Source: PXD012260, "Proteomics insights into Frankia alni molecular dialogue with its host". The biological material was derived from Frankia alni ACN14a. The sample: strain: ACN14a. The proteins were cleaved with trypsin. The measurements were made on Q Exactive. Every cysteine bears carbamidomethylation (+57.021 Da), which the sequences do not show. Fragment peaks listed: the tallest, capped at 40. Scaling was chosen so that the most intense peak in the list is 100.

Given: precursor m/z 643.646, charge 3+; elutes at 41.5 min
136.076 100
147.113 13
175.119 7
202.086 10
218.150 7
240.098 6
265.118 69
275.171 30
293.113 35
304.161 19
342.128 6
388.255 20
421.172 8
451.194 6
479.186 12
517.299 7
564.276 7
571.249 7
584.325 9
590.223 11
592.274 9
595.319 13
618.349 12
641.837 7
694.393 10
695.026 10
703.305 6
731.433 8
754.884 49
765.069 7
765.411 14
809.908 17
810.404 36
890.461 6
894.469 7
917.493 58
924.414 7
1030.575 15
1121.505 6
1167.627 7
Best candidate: YEQPEDHIGELTEIGAK 99%
Modifications: none | Monoisotopic mass: 1927.9163 Da | Backbone bonds with an ion: 13 of 16 | Precursor neutral mass: 1927.916 Da
Peak labels: 147.113 is y1 | 218.150 is y2 | 275.171 is y3 | 388.255 is y4 | 517.299 is y5 | 618.349 is y6 | 731.433 is y7 | 917.493 is y9 | 1030.575 is y10 | 1167.627 is y11 | 584.325 is y11++ | 641.837 is y12++ | 754.884 is y14++ | 293.113 is b2 | 421.172 is b3 | 809.908 is y15-H2O++ | 810.404 is y15-NH3++ | 265.118 is a2 | 342.128 is PED internal | 479.186 is PEDH internal | 592.274 is PEDHI internal | 136.076 is imm Y